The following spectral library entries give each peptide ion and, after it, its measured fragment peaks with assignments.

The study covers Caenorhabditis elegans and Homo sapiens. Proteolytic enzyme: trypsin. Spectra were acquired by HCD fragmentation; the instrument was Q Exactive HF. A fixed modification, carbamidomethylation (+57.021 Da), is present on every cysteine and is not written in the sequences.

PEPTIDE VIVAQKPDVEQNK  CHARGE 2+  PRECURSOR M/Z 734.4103
<peaks>
• 110.071 152
• 119.121 62
• 129.102 694 = y1-H2O
• 130.086 123 = y1-NH3
• 147.112 210 = y1
• 165.373 67
• 171.112 220 = VA internal
• 175.118 238
• 183.112 77
• 185.164 999 = a2
• 196.824 55
• 200.103 166 = AQ internal
• 212.066 63
• 213.159 991 = b2
• 223.155 234
• 229.091 109
• 229.240 69
• 239.150 183
• 240.134 205
• 244.131 85 = y2-NH3
• 251.149 131
• 257.162 93 = QK internal
• 261.155 215 = y2
• 267.207 79
• 299.170 175 = VAQ internal
• 303.640 150
• 312.228 350 = b3
• 372.190 107 = y3-NH3
• 383.263 88 = b4
• 465.185 73
• 470.530 62
• 561.424 64
• 569.255 77 = PDVEQ internal
• 617.321 138 = y5
• 732.367 79
• 789.569 72
• 829.401 752 = y7
• 831.397 95
• 857.489 88
• 920.513 80
• 957.503 222 = y8
• 1089.480 85
• 1109.520 75
• 1156.591 173 = y10
• 1255.666 108 = y11
</peaks>
Confidence: near certain, 99%

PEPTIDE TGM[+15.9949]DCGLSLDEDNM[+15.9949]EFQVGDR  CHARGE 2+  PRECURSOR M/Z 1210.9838
<peaks>
• 171.874 155
• 175.119 547 = y1
• 199.108 393
• 223.329 206
• 227.102 692
• 240.098 199
• 290.146 198 = y2
• 303.628 160
• 303.661 356
• 342.129 216
• 346.208 183
• 347.167 999 = y3
• 366.293 162
• 421.138 241 = b4
• 446.234 503 = y4
• 493.130 164
• 540.886 177
• 574.289 448 = y5
• 598.263 197
• 614.348 158
• 637.340 197
• 683.274 205
• 687.331 383
• 721.365 370 = y6
• 966.475 191
• 1111.477 218 = y9
• 1168.096 247
• 1355.553 203 = y11
• 1406.577 505 = y12-CH4SO
• 1470.570 438 = y12
• 1519.648 295
• 1549.973 248
• 1606.701 473 = y14-CH4SO
• 1653.788 368
• 1670.683 665 = y14
• 1784.779 197
</peaks>
Confidence: near certain, 99%

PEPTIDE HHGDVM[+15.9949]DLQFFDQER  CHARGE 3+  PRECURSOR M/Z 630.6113
<peaks>
• 130.086 219
• 136.075 260
• 147.112 275
• 158.092 108 = y1-NH3
• 173.127 167
• 175.118 942 = y1
• 183.113 154
• 183.147 114
• 187.144 123
• 200.139 176
• 201.123 412
• 213.086 262
• 213.159 106
• 215.137 115
• 216.097 153
• 226.118 178
• 231.095 407
• 241.082 414
• 244.128 154
• 258.098 121
• 259.092 298
• 261.155 615
• 263.069 152 = M[+15.9949]D internal
• 267.148 164
• 275.124 546 = b2
• 284.125 122
• 303.623 175
• 303.666 363
• 304.160 972 = y2
• 312.117 258
• 330.128 144
• 337.150 126
• 341.219 126
• 374.238 188
• 395.157 126
• 404.652 132 = b7++
• 413.167 182
• 430.221 113
• 432.219 659 = y3
• 447.169 154 = b4
• 452.175 140
• 518.247 143 = a5
• 544.347 131
• 546.240 575 = b5
• 564.275 165
• 601.368 485
• 613.303 147
• 635.309 130
• 693.269 133 = b6
• 694.314 711 = y5
• 714.442 104
• 744.295 116
• 771.472 219
• 788.423 122
• 808.303 734 = b7
• 828.493 452
• 841.384 999 = y6
• 921.388 120 = b8
• 929.539 242
• 952.426 406
• 969.438 334 = y7
• 1000.581 131
• 1061.487 164
• 1157.920 107
</peaks>
Confidence: near certain, 99%